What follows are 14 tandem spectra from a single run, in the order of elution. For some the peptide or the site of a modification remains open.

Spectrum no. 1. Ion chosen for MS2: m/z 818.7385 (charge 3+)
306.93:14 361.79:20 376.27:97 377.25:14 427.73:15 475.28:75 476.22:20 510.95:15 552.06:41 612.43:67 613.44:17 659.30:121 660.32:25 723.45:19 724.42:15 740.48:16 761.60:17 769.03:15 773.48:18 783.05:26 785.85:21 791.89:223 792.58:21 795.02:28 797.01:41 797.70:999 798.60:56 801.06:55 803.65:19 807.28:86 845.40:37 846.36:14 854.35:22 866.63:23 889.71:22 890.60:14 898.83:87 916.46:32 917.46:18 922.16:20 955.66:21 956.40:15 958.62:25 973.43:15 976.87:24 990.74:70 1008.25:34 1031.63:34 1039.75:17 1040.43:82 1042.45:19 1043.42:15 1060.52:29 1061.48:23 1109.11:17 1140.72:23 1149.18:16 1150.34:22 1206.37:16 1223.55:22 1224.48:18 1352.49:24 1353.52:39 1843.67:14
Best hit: (+229.16)-SQVN(+0.98)GEAGSYEM(+15.99)TNQHVK(+229.16)
Chance of being right: 95%
Intensity explained: 39%
Annotated peaks: 791.89 b13-18^2, 659.30 b4, 376.27 y1, 898.83 y14^2, 1040.43 b17^2, 475.28 y2, 612.43 y3, 801.06 b13^2, 552.06 y7^2, 845.40 b6, 916.46 b7, 1060.52 b9, 660.32 b4 13C, 1352.49 b11, 1061.48 b9 13C, 1223.55 b10, 955.66 y6, 922.16 b15^2, 476.22 y2 13C, 1224.48 b10 13C, 917.46 b7 13C, 613.44 y3 13C, 740.48 y4, 973.43 b8, 846.36 b6 13C, 377.25 y1 13C

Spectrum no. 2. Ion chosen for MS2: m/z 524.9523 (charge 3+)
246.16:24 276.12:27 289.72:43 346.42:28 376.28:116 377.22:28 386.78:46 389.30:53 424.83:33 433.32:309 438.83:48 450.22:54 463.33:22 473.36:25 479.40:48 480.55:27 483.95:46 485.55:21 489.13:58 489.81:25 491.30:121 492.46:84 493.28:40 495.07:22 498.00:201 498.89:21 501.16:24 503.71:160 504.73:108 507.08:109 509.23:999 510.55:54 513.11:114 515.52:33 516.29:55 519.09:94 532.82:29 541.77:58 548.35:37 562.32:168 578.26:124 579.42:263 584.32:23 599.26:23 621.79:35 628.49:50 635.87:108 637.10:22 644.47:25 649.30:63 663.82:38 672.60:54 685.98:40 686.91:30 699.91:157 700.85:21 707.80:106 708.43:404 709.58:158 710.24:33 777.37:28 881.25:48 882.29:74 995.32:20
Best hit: (+229.16)-K(+229.16)YDEEFQR
Chance of being right: 99%
Intensity explained: 34%
Annotated peaks: 708.43 y5, 433.32 b3^2, 579.42 y4, 498.00 b4^2, 562.32 b5^2, 709.58 y5 13C, 699.91 b7^2, 635.87 b6^2, 519.09 precursor-18^3, 450.22 y3

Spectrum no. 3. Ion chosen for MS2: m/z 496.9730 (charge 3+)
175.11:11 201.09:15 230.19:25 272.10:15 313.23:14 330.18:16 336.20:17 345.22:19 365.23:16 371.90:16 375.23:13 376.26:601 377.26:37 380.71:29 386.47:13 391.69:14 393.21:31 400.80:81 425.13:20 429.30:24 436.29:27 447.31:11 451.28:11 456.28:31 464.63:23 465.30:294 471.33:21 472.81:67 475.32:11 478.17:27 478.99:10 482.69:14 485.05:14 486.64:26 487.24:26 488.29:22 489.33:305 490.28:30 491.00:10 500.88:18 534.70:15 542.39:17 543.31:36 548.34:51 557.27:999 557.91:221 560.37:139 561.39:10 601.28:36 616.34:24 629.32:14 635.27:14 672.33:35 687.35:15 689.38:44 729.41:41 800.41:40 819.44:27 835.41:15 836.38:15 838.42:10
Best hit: K(+229.16)EELAEALK(+229.16)
Chance of being right: 70%
Could also be: (+229.16)-KEELAEALK(+229.16), probability 25%
The site of the modification is ambiguous.
Annotated peaks under the best match: 557.27 b8^2, 376.26 y1, 489.33 y2, 465.30 b6^2, 560.37 y3, 400.80 b5^2, 548.34 b8-18^2, 689.38 y4, 729.41 b4, 800.41 b5, 377.26 y1 13C, 543.31 y3-17, 456.28 b6-18^2, 490.28 y2 13C, 380.71 y5^2, 487.24 b2, 616.34 b3, 471.33 y2-18, 561.39 y3 13C

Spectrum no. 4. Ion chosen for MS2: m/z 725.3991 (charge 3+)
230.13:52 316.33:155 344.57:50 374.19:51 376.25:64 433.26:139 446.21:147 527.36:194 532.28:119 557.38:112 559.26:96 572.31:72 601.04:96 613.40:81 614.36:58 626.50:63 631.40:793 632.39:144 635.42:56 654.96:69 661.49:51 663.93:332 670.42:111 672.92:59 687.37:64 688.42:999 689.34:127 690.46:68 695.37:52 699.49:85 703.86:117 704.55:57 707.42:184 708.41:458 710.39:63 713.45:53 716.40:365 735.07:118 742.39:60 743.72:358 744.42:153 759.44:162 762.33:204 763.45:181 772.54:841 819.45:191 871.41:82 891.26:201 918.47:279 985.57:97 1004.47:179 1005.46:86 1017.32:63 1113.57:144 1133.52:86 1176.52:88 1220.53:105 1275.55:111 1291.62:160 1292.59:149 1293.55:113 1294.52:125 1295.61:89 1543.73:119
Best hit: (+229.16)-LALSQN(+0.98)QQSSGAAGPTGK(+229.16)
Chance of being right: 65%
Could also be: (+229.16)-LALSQNQ(+0.98)QSSGAAGPTGK(+229.16), probability 25%
The site of the modification is ambiguous.
Annotated peaks under the best match: 688.42 y5, 772.54 b14^2, 631.40 y4, 708.41 b12^2, 716.40 y13^2, 743.72 b13^2, 663.93 b11-18^2, 527.36 b3, 759.44 y6, 316.33 y4^2, 632.39 y4 13C, 1113.57 b8, 433.26 y2, 689.34 y5 13C, 1543.73 b14, 735.07 b13-18^2, 557.38 b8^2, 670.42 y5-18, 985.57 b7, 601.04 b9^2, 699.49 b12-18^2, 871.41 b16^2, 613.40 y4-18, 376.25 y1, 672.92 b11^2, 635.42 b10-18^2, 344.57 y5^2

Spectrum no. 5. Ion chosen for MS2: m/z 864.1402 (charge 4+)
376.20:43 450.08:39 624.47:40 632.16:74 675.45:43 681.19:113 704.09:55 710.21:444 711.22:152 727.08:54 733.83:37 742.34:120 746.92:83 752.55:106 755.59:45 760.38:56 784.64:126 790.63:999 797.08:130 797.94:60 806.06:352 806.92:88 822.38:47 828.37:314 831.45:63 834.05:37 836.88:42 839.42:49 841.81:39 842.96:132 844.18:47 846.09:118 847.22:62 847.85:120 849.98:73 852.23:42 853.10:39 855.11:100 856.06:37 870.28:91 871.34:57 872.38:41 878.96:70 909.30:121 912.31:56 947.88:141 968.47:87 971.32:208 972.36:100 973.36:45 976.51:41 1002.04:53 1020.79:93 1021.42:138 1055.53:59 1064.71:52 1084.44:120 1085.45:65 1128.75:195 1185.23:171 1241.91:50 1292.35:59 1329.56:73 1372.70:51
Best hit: (+229.16)-QGTPEASGHDENGTPDAFSQLLTC(+57.02)PYC(+57.02)DR picked at isotope +1
Chance of being right: 65%
Could also be: (+229.16)-QGTPEASGHDEN(+0.98)GTPDAFSQLLTC(+57.02)PYC(+57.02)DR, probability 30%
Deamidation and a 13C precursor both add about 1 Da.
Annotated peaks under the best match: 710.21 y5, 806.06 b14^2, 971.32 y7, 1128.75 b20^2, 1185.23 b21^2, 711.22 y5 13C, 947.88 b17^2, 1021.42 b18^2, 797.08 b14-18^2, 742.34 b5, 1084.44 y8, 870.28 y6, 1085.45 y8 13C, 871.34 y6 13C, 852.23 y6-18, 450.08 y3

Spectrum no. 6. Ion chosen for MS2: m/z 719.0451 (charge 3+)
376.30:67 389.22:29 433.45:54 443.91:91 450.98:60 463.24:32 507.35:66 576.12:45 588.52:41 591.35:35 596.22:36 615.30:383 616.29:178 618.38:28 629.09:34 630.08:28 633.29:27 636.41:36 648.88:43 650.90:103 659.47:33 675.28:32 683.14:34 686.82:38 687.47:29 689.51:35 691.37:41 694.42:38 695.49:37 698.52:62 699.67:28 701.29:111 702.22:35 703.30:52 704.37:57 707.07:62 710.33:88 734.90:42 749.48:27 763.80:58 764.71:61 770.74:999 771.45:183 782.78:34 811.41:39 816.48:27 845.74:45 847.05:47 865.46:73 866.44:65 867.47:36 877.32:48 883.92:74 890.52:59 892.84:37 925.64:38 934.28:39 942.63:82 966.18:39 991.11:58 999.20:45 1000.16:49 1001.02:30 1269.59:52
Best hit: (+229.16)-GWYIQYIDRDPETIR picked at isotope +1
Chance of being right: 98%
Intensity explained: 38%
Annotated peaks: 770.74 b10^2, 615.30 y5, 616.29 y5 13C, 443.91 y7^2, 636.41 b3, 389.22 y3, 749.48 b4

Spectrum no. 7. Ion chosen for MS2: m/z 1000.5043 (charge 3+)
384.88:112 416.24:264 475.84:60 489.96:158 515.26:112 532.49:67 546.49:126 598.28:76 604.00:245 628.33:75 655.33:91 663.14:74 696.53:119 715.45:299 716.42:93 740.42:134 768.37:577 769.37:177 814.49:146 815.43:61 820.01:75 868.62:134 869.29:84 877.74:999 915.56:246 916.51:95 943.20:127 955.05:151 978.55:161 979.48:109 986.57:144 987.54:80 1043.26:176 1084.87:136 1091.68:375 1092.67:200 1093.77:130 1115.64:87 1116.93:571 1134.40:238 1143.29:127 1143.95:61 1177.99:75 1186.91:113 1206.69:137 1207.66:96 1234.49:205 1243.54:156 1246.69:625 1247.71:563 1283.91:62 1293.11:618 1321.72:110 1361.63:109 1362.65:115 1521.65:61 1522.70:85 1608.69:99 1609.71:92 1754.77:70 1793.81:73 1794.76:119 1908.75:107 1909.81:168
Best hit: (+229.16)-AC(+57.02)HGLPLIN(+0.98)GQSC(+57.02)DPYATVSLVGPSR
Chance of being right: 98%
Intensity explained: 81%
Annotated peaks: 877.74 b14^2, 1246.69 y12, 1293.11 b22^2, 768.37 b5, 1116.93 y21^2, 1247.71 y12 13C, 1091.68 b8, 715.45 y7, 416.24 y4, 915.56 y9, 604.00 b9^2, 1092.67 b8 13C, 769.37 b5 13C, 1043.26 b17^2, 978.55 b7, 489.96 b7^2, 1243.54 b21^2, 955.05 y18^2, 814.49 y8, 986.57 y10, 1206.69 b9, 1143.29 b19^2, 546.49 b8^2, 696.53 b11^2, 1362.65 y13 13C, 1186.91 b20^2, 515.26 y5, 384.88 b5^2, 979.48 b7 13C, 1361.63 y13, 1908.75 y18, 1608.69 y15, 1207.66 b9 13C, 916.51 y9 13C, 716.42 y7 13C, 1609.71 y15 13C, 655.33 b4, 987.54 y10 13C, 598.28 b3, 820.01 b13^2, 628.33 y6, 1793.81 y17, 1283.91 b22-18^2, 1521.65 y14, 815.43 y8 13C

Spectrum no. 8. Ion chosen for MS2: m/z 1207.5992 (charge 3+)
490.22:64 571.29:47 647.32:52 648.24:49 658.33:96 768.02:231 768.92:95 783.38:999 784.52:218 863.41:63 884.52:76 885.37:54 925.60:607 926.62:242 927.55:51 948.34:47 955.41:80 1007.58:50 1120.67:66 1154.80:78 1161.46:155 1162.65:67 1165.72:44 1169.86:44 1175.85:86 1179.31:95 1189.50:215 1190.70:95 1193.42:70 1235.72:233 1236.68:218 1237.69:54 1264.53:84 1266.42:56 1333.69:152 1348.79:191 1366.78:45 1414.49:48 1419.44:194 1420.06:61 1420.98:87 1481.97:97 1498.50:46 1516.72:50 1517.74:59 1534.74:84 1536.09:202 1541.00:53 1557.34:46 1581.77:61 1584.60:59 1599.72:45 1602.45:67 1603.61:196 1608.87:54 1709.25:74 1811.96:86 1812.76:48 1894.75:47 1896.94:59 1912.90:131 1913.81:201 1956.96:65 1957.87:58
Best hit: (+229.16)-EVLSPAVPAAAPSSSM(+15.99)SEEPGPEQAATPPVWER picked at isotope +1
Chance of being right: 90%
Intensity explained: 52%
Annotated peaks: 783.38 y6, 925.60 b7, 926.62 b7 13C, 1235.72 b11, 768.02 y14^2, 784.52 y6 13C, 1236.68 b11 13C, 1419.44 b27^2, 1481.97 y29^2, 658.33 b4, 1534.74 y14, 1264.53 y24^2, 955.41 y8, 884.52 y7, 1120.67 b21^2, 1956.96 b18, 490.22 y3, 1581.77 y31^2, 1517.74 y14-17, 1957.87 b18 13C, 885.37 y7 13C

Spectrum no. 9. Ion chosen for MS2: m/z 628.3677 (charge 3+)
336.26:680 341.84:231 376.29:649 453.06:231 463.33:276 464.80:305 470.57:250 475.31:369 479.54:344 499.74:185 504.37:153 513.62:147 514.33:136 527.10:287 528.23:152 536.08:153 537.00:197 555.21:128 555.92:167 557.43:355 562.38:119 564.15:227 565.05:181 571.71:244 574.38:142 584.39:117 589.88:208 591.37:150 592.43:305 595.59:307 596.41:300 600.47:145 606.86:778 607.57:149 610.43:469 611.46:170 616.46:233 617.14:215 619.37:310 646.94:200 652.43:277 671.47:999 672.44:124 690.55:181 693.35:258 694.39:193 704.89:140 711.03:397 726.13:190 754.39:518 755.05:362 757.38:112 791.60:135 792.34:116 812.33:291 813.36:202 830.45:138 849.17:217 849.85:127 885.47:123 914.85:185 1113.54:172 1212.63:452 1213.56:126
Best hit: SM(+15.99)VPVQVQLDVPVVK(+229.16)
Chance of being right: 98%
Intensity explained: 38%
Annotated peaks: 671.47 y4, 606.86 b11^2, 336.26 y4^2, 376.29 y1, 754.39 b14^2, 1212.63 b11, 475.31 y2, 557.43 b10^2, 564.15 y8^2, 499.74 b9^2 or y7^2, 1113.54 b10, 574.38 y3, 704.89 b13^2, 1213.56 b11 13C, 672.44 y4 13C, 885.47 y6 or b8, 757.38 b7

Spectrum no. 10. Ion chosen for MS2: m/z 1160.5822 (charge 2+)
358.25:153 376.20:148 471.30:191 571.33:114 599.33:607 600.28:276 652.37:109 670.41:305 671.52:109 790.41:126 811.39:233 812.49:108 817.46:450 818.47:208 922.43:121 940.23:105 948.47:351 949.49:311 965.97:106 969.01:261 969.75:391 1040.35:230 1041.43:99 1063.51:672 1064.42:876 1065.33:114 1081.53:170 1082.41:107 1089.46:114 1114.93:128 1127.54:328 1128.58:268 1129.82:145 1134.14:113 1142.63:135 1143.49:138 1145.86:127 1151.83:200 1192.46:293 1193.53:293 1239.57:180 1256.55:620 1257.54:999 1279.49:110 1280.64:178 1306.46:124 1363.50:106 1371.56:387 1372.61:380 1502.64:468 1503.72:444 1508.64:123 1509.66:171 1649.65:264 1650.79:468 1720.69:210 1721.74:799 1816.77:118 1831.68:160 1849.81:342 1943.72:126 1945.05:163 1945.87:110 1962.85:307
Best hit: (+229.16)-QLQAFMDESTQC(+57.02)FQK(+229.16) picked at isotope +1
Chance of being right: 95%
Intensity explained: 56%
Annotated peaks: 1063.51 b7, 1256.55 y8, 599.33 b3, 1650.79 b12-18, 1502.64 y10, 817.46 b5, 1503.72 y10 13C, 1371.56 y9, 1372.61 y9 13C, 948.47 b6, 1127.54 y7, 670.41 b4, 1192.46 b8, 600.28 b3 13C, 1128.58 y7 13C, 1649.65 y11, 811.39 y4, 1040.35 y6, 1720.69 y12, 818.47 b5 13C, 471.30 b2, 1239.57 y8-17, 1831.68 y13-17, 358.25 b1 or y1-18, 376.20 y1, 1943.72 b14, 1508.64 b11, 922.43 y5-17, 571.33 a3, 1279.49 b9, 671.52 b4 13C, 652.37 b4-18, 812.49 y4 13C, 1363.50 b10-17, 1041.43 y6 13C

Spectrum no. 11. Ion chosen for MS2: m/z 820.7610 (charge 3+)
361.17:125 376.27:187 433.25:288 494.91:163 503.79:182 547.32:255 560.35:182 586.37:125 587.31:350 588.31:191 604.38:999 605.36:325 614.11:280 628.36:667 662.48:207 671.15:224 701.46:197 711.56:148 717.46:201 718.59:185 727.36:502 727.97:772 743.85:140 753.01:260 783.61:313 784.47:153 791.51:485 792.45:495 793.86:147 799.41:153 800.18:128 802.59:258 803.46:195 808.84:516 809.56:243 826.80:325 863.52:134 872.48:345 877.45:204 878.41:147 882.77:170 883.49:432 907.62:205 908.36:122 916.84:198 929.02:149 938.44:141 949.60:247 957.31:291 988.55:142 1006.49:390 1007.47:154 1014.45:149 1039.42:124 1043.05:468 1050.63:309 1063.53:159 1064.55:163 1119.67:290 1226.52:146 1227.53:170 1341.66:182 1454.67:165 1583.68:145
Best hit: (+229.16)-AGTELTFN(+0.98)YNLEC(+57.02)LGNGK(+229.16)
Chance of being right: 60%
Could also be: (+229.16)-AGTELTFNYN(+0.98)LEC(+57.02)LGNGK(+229.16), probability 30%
Annotated peaks under the best match: 604.38 y4, 727.97 b11^2, 792.45 b12^2, 1043.05 b17^2, 1006.49 y7, 587.31 y4-17, 872.48 b13^2, 605.36 y4 13C, 783.61 b12-18^2, 1119.67 y8, 433.25 y2, 802.59 b6, 547.32 y3, 949.60 b7, 662.48 b10-18^2, 877.45 y6, 717.46 y5, 701.46 b5, 376.27 y1, 1341.66 b10, 503.79 y7^2, 560.35 a4 or y8^2, 1227.53 b9, 1454.67 b11, 1064.55 b8, 1007.47 y7 13C, 1014.45 b16^2, 929.02 b14^2, 878.41 y6 13C, 1583.68 b12, 988.55 y7-18, 863.52 b13-18^2, 586.37 y4-18

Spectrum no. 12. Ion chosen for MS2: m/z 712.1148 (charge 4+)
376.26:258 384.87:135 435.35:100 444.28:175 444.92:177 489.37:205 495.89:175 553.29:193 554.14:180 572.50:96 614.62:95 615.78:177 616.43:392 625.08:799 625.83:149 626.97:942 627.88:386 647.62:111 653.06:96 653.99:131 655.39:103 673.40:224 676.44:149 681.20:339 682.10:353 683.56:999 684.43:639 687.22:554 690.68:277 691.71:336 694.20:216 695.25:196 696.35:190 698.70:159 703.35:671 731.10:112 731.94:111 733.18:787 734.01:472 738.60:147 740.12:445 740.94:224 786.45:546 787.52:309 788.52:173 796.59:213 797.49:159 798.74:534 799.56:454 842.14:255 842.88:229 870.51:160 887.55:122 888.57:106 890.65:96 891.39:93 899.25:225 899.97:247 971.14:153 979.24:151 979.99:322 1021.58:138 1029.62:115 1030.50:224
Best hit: (+229.16)-LQTTLTC(+57.02)NSMVLFDHM(+15.99)GC(+57.02)LK(+229.16) picked at isotope +2
Chance of being right: 95%
Intensity explained: 41%
Annotated peaks: 683.56 y9^2, 626.97 y8^2, 733.18 y10^2, 786.45 b5, 798.74 y11^2, 740.12 b11^2, 787.52 b5 13C, 690.68 b10^2, 376.26 y1, 842.14 y12^2, 899.25 y13^2, 1030.50 b7-17, 673.40 b4, 796.59 b12^2, 489.37 y2, 495.89 y6^2, 979.24 y14^2, 887.55 b6, 1029.62 y15^2 or b7-18, 655.39 b4-18, 572.50 b3

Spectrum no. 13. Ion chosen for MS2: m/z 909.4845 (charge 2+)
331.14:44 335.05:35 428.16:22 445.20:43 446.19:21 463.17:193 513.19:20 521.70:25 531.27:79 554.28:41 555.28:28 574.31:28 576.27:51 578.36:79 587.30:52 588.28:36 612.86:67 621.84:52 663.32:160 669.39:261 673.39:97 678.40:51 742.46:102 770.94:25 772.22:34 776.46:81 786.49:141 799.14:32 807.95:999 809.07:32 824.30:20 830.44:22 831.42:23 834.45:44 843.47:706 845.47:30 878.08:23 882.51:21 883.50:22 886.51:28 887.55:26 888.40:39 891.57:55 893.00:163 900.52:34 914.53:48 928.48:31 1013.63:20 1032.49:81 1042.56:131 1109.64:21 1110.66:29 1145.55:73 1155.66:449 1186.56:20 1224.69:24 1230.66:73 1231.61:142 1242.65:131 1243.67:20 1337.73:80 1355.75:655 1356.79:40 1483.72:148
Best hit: (+229.16)-QTDVLQQLSIQMAN
Chance of being right: 98%
Intensity explained: 43%
Annotated peaks: 1355.75 b10, 1155.66 b8, 463.17 y4, 663.32 y6, 1483.72 b11, 786.49 b5, 1042.56 b7, 1242.65 b9, 673.39 b4, 1032.49 y9, 776.46 y7, 1337.73 b10-18, 1145.55 y10, 576.27 y5, 914.53 b6, 445.20 y4-18, 1356.79 b10 13C, 335.05 y3, 900.52 precursor-18^2, 574.31 b3, 1224.69 b9-18, 1243.67 b9 13C

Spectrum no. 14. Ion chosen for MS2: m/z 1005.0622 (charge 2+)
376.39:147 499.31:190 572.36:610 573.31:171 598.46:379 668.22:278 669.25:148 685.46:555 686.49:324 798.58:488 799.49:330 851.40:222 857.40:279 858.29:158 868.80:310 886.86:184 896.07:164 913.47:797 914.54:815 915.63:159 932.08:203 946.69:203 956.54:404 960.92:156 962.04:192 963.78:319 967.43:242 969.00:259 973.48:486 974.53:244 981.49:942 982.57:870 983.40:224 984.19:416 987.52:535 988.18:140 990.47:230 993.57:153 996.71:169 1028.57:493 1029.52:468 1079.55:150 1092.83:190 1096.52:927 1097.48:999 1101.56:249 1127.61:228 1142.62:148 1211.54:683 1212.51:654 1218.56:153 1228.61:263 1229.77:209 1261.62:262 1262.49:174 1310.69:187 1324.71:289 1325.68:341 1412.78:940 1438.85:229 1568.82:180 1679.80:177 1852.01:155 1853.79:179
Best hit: (+229.16)-TLQLLN(+0.98)DLSIGYSSVR
Chance of being right: 99%
Intensity explained: 37%
Annotated peaks: 981.49 y9, 1096.52 y10, 913.47 b6, 1211.54 y11, 1212.51 y11 13C, 572.36 b3, 685.46 b4, 1028.57 b7, 798.58 b5, 686.49 b4 13C, 1324.71 y12, 668.22 y6, 1228.61 b9, 851.40 y8-17, 1229.77 b9 13C, 573.31 b3 13C, 1079.55 y10-17, 669.25 y6 13C

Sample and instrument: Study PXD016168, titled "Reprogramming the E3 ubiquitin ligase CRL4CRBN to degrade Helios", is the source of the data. Species: Homo sapiens. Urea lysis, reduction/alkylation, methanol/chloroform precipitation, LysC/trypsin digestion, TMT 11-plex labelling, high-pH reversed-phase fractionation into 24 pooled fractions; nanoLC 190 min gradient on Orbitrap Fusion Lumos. The sample: run type: fraction series; strain: Jurkat; material: cells; health: T-cell acute lymphoblastic leukemia cell line; time: 4 hours; tmt channels: vehicle (DMSO) x3, ALV1 1 µM, ALV2 1 µM; fraction: 5. The proteins had been digested by trypsin. Spectra from Orbitrap Fusion Lumos, fragmentation method CID. MS2 resolution: low (0.5 m/z tolerance).